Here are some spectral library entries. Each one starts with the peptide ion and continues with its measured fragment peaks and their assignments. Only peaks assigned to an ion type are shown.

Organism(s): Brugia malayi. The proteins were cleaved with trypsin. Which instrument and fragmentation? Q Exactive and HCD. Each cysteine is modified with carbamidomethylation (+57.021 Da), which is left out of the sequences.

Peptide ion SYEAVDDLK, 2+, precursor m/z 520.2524
102.0552 8 imm E
129.1023 24 y1-H2O
130.0862 16 y1-NH3
136.0756 46 imm Y
143.1178 7 internal AV-CO
147.1127 18 y1
171.1126 7 internal AV
173.0918 4 internal EA-CO
183.0762 3 internal EA-H2O
201.0868 5 internal EA
215.1026 3 internal VD
223.1075 100 a2
231.0612 3 internal DD
242.1857 2 y2-H2O
251.1023 14 b2
260.1966 16 y2
330.1287 5 internal VDD
375.2231 5 y3
380.1446 4 b3
401.1657 4 internal AVDD
415.1809 2 internal EAVD
490.2504 8 y4
589.3187 8 y5
660.3553 14 y6
771.3883 5 y7-H2O
789.3976 26 y7
Certainty: 0.99